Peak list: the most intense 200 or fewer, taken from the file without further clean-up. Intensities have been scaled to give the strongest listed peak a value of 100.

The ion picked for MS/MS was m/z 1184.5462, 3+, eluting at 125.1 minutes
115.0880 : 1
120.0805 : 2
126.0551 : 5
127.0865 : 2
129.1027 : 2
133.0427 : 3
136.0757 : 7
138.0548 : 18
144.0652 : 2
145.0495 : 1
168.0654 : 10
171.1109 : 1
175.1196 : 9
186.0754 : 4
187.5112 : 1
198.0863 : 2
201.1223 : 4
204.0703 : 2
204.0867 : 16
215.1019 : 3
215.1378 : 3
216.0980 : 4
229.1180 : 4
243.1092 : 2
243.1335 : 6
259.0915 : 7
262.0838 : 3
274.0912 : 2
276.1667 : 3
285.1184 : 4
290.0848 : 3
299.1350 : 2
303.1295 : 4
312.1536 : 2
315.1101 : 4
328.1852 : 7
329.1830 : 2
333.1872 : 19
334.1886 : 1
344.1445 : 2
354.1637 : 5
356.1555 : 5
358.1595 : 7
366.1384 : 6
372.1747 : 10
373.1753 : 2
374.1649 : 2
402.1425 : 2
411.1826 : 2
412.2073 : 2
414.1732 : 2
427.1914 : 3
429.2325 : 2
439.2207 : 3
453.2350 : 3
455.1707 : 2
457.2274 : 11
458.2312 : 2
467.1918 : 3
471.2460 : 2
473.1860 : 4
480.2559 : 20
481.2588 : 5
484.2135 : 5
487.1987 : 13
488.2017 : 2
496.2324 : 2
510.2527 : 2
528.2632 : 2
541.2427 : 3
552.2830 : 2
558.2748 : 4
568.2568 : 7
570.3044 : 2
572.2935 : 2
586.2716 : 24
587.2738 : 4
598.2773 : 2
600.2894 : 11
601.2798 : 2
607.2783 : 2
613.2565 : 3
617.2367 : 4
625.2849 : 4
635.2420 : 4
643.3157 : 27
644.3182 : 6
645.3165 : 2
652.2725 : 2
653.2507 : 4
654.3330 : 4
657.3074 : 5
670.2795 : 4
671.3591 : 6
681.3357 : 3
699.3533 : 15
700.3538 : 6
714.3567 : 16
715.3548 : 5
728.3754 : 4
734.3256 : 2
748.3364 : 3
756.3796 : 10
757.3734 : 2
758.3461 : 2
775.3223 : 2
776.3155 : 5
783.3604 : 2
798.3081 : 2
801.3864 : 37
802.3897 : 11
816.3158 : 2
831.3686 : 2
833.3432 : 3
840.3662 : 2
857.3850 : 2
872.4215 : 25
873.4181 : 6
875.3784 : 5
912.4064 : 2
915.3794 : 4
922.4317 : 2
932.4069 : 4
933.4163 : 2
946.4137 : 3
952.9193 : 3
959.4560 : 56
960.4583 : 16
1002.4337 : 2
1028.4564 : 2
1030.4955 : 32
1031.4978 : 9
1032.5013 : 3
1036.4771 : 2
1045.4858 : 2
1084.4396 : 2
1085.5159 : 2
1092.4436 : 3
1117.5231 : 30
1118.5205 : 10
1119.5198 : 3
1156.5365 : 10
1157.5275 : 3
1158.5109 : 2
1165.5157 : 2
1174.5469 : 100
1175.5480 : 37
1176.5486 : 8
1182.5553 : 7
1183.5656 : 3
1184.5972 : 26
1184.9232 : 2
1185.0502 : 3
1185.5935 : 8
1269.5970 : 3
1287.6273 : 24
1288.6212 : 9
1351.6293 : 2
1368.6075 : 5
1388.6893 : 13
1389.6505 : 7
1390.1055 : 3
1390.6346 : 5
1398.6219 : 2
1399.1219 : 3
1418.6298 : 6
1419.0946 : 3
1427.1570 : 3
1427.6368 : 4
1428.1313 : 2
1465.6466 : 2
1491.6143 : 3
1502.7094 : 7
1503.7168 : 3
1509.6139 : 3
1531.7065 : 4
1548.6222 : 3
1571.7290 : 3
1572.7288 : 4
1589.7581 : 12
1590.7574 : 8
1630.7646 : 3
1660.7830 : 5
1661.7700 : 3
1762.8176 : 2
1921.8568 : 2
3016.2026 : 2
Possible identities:
- VDIEELGPSNQGEYVC[+57.0215]TASNTLGSASASAYFGTR 99%
Mods: carbamidomethylation on C16; Error: +0.3 ppm; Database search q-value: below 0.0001; Organism: Mus musculus; Precursor neutral mass: 3550.617 Da; Order not fixed by the main ion series: V1-D2, P8-Q11, G12-E13, C16-T17
Peak identities: 175.1196 y1, 276.1667 y2, 333.1872 y3, 480.2559 y4, 643.3157 y5, 714.3567 y6, 801.3864 y7, 872.4215 y8, 959.4560 y9, 1030.4955 y10, 1117.5231 y11, 1174.5469 y12, 1287.6273 y13, 1388.6893 y14, 1502.7094 y15, 1589.7581 y16, 1660.7830 y17, 1921.8568 y19, 1398.6219 y27++, 1427.1570 y28++, 215.1019 b2, 328.1852 b3, 457.2274 b4, 586.2716 b5, 699.3533 b6, 756.3796 b7, 1182.5553 b11, 1368.6075 b13, 1531.7065 b14, 1630.7646 b15, 1156.5365 y12-H2O, 1269.5970 y13-H2O, 1571.7290 y16-H2O, 1572.7288 y16-NH3, 952.9193 y19-NH3++, 1390.1055 y27-NH3++, 1418.6298 y28-NH3++, 439.2207 b4-H2O, 568.2568 b5-H2O, 681.3357 b6-H2O, 922.4317 b9-H2O, 1036.4771 b10-H2O, 1165.5157 b11-NH3, 429.2325 a4, 558.2748 a5, 671.3591 a6, 728.3754 a7, 171.1109 LG internal, 198.0863 NT-H2O internal, 201.1223 DI-CO internal, 215.1378 TL internal, 216.0980 NT internal, 229.1180 DI internal, 243.1092 NQ internal, 243.1335 IE internal, 259.0915 EE internal, 262.0838 C[+57.0215]T internal, 285.1184 SNT-H2O internal, 299.1350 PSN internal, 303.1295 SNT internal, 329.1830 NTL internal, 354.1637 IEE-H2O internal, 356.1555 GPSN internal, 358.1595 DIE internal, 372.1747 IEE internal, 374.1649 TASN internal, 427.1914 PSNQ internal, 484.2135 PSNQG internal, 487.1987 DIEE internal, 613.2565 PSNQGE internal, 120.0805 imm(F), 133.0427 imm(C(cam)), 136.0757 imm(Y), 334.1886 y3 isotope, 373.1753 IEE internal isotope, 458.2312 b4 isotope, 481.2588 y4 isotope, 488.2017 DIEE internal isotope, 587.2738 b5 isotope, 644.3182 y5 isotope, 645.3165 y5 2nd isotope, 700.3538 b6 isotope, 715.3548 y6 isotope, 802.3897 y7 isotope, 873.4181 y8 isotope, 960.4583 y9 isotope, 1031.4978 y10 isotope, 1032.5013 y10 2nd isotope, 1118.5205 y11 isotope, 1119.5198 y11 2nd isotope, 1175.5480 y12 isotope, 1176.5486 y12 2nd isotope, 1183.5656 b11 isotope, 1288.6212 y13 isotope, 1399.1219 y27++ isotope, 1503.7168 y15 isotope, 1590.7574 y16 isotope

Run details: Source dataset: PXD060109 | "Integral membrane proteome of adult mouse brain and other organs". The sample was taken from Mus musculus. Conditions of this sample: genotype: wild type; material: spleen; extract: integral membrane fraction (carbonate-extracted); time: adult. Protease: trypsin.